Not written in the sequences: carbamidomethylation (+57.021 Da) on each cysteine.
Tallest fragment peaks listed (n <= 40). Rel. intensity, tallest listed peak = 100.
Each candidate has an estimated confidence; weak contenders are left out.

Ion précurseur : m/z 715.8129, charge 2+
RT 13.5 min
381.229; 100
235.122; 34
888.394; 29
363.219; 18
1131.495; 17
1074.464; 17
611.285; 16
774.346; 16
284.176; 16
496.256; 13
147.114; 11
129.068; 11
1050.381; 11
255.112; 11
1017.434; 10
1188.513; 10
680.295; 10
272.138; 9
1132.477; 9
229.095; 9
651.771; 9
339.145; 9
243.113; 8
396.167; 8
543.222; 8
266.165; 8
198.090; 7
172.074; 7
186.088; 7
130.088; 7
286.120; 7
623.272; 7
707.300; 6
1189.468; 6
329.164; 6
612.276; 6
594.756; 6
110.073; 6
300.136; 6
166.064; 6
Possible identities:
* AGGGGGGENYDDPHK - very high
Mods: none | Molecular formula: C58H83N19O24 | Theoretical neutral mass: 1429.5858 Da | Intensity explained: 89% | Cleavages seen: 14 of 14 | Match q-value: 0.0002 | Source protein: Heterogeneous nuclear ribonucleoprotein L (HNRNPL, P14866) | Position in protein: 83-97 | Taxon: Homo sapiens | Observed mass: 1429.611 Da | Specificity: one end was not made by the enzyme
Peaks accounted for: y3 (381.23), int. PH (235.12), y7 (888.39), y3-H2O (363.22), y10 (1131.50), y9 (1074.46), y5 (611.29), y6 (774.35), y2 (284.18), y4 (496.26), y1 (147.11), b2 (129.07), b12 (1050.38), y8 (1017.43), y11 (1188.51), y14²⁺ (680.30), a5 (272.14), int. GGGG (229.10), y13²⁺ (651.77), b6-H2O (339.15), b4 (243.11), b7-H2O (396.17), b8 (543.22), y2-H2O (266.17), int. GGG (172.07), b3 (186.09), y1-NH3 (130.09), y12²⁺ (623.27), p-NH3²⁺ (707.30), y11²⁺ (594.76), immonium H (110.07), b5 (300.14)

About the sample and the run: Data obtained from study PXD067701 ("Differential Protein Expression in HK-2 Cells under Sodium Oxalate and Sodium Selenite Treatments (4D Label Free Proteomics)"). The sample is from Homo sapiens. Experimental condition: strain: HK-2; material: cells; treatment: sodium oxalate. The digestion used trypsin. The fragmentation method was HCD, and the measurements were made on Q Exactive.